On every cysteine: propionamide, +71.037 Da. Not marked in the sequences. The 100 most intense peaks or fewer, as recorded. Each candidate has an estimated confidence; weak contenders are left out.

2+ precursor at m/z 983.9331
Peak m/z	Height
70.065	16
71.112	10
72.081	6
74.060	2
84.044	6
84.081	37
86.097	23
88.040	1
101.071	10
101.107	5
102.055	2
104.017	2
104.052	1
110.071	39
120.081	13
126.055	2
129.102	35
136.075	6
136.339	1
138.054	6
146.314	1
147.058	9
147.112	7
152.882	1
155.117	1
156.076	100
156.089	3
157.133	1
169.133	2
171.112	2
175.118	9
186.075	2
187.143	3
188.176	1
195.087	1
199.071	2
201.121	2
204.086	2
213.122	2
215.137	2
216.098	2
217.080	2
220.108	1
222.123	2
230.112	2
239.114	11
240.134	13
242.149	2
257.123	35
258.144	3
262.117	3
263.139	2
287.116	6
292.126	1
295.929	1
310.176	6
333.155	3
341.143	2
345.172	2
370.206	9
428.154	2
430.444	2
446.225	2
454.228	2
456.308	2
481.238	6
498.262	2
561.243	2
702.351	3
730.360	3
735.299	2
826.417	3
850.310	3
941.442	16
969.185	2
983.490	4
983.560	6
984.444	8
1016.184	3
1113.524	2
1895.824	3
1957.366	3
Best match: KESESCDCLQGFQLTH
Estimated confidence: confident
Other possibilities: none close
Modified residues: only the fixed ones
Elemental formula: C81H127N23O30S2
Precursor mass error: -2.2 ppm
Cleavages seen: 10 of 15
Peptide ends: one end was not made by the enzyme
Matched peaks: [(74.060, "Imm-T"), (84.044, "Imm-E-H2O"), (84.081, "Imm-K-NH3"), (86.097, "Imm-L/I"), (88.040, "Imm-D"), (101.071, "Imm-Q"), (101.107, "a1"), (102.055, "Imm-E"), (110.071, "Imm-H"), (120.081, "Imm-F"), (156.076, "y1"), (187.143, "int(LT-CO)"), (199.071, "int(ES-H2O)"), (215.137, "int(LT)"), (217.080, "int(ES)"), (239.114, "y2-H2O"), (240.134, "b2-H2O"), (242.149, "int(LQ)"), (257.123, "y2"), (258.144, "b2"), (333.155, "int(QGF)"), (345.172, "b3"), (370.206, "y3"), (481.238, "y4-NH3"), (498.262, "y4"), (561.243, "b5"), (702.351, "y6"), (735.299, "b6"), (850.310, "b7")]

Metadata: The analysed material came from Homo sapiens. Recorded for this sample: strain: SH-SY5Y; material: cell lysate tryptic digest (pooled, untreated cells); treatment: none (unconverted control digest); dose: none. Proteolysis: trypsin. Acquisition was done on Q Exactive.